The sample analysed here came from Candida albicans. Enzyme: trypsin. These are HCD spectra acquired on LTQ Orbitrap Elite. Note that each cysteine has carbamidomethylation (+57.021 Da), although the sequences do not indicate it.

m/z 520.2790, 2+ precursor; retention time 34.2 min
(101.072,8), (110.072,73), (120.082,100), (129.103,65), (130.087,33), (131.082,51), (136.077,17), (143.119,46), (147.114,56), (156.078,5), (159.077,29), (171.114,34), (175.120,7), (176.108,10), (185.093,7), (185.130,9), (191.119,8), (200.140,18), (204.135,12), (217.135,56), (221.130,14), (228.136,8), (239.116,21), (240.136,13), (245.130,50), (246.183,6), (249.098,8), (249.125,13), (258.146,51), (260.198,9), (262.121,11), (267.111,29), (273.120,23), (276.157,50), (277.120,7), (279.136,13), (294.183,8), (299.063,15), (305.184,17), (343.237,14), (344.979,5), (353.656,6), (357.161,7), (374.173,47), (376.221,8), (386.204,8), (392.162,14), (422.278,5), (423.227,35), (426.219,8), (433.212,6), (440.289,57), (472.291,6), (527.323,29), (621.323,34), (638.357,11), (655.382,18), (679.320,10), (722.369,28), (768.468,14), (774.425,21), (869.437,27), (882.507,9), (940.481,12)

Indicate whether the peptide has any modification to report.
No modification to report.

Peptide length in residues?
Number of residues: 11.

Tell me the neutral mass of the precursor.
It comes to 1038.543 Da, via (m/z − 1.00728) × 2.

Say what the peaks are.
147.114 y1 +K; 204.135 y2 +G; 305.184 y3 +T; 376.221 y4 +A; 621.323 y7 +GST; 722.369 y8 +T; 869.437 y9 +F; 940.481 y10 +A; 171.114 b2 +VA; 129.103 y1-H2O; 130.087 y1-NH3; 426.219 y9-H2O++; 143.119 a2; 120.082 Imm-F

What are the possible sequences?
{"VAFTGSTATGK": "99%"}